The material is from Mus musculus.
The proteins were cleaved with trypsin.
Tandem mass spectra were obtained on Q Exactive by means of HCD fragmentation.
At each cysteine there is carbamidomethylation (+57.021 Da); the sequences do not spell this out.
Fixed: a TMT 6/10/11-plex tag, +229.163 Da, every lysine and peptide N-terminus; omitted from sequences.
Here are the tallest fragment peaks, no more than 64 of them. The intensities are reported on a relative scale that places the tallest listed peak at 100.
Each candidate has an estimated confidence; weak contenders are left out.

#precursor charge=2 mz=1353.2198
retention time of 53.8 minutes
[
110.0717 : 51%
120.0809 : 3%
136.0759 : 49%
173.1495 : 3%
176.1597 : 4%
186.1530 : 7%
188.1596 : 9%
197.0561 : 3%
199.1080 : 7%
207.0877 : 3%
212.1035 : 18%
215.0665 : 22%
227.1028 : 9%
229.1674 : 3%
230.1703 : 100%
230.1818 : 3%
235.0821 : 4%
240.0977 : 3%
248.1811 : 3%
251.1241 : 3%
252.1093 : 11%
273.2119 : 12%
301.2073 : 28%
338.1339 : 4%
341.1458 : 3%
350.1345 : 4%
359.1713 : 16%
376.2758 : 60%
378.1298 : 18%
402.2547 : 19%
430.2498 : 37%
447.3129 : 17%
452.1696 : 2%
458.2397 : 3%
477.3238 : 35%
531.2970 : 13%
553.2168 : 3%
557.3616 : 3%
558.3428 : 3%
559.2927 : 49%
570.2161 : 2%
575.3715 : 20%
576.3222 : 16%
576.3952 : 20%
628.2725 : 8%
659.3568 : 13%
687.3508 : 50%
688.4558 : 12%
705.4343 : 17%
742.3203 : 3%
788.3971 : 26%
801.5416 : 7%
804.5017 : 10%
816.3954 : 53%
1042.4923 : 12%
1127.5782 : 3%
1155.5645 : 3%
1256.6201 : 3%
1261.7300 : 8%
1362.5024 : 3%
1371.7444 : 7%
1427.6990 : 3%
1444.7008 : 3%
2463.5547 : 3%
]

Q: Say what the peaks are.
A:
376.2758	y1 +K
477.3238	y2 +T
576.3952	y3 +V
705.4343	y4 +E
804.5017	y5 +V
1261.7300	y9
301.2073	b1 +A
430.2498	b2 +E
559.2927	b3 +E
687.3508	b4 +Q
816.3954	b5 +E
1042.4923	b7 +PE
1155.5645	b8 +L
1256.6201	b9 +T
1444.7008	b11 +ST
273.2119	a1
402.2547	a2
531.2970	a3
659.3568	a4
788.3971	a5
1127.5782	a8
199.1080	internal TP
212.1035	internal PN
227.1028	internal EP
359.1713	internal PNF
458.2397	internal PNFV
120.0809	imm. F
230.1703	tag ion

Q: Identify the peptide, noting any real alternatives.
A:
1. AEEQEPELTSTPNFVVEVTK [99%]